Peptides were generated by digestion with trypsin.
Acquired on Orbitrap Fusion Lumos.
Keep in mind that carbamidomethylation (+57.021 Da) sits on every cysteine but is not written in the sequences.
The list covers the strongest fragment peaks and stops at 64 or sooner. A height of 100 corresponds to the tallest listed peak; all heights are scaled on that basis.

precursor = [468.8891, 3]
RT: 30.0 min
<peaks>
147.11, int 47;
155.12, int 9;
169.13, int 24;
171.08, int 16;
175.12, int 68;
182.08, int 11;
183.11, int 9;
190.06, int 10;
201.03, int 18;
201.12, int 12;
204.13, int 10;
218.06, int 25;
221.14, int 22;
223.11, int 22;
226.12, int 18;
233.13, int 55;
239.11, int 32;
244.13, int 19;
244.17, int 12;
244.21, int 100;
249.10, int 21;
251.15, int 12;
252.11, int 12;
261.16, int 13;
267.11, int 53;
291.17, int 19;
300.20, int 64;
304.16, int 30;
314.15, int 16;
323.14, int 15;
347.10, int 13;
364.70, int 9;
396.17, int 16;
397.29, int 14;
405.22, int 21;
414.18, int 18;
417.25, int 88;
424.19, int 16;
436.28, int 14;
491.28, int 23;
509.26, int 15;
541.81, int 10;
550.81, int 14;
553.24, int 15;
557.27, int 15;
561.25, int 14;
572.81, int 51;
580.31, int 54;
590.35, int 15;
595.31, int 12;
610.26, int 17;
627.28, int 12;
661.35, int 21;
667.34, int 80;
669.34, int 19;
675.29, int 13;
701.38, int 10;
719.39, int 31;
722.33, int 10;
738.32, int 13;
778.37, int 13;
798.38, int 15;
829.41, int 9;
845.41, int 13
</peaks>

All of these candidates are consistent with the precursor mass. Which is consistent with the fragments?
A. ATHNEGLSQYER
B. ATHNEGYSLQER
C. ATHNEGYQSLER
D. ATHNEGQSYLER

It's D: ATHNEGQSYLER. Count of matched b and y ions: 5 for A, 5 for B, 6 for C and 9 for D.

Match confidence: 99%
Fragment ions: 175.12 -> y1, 304.16 -> y2, 417.25 -> y3, 424.19 -> b4, 553.24 -> b5, 580.31 -> y4, 610.26 -> b6, 667.34 -> y5, 738.32 -> b7, 778.37 -> y6-NH3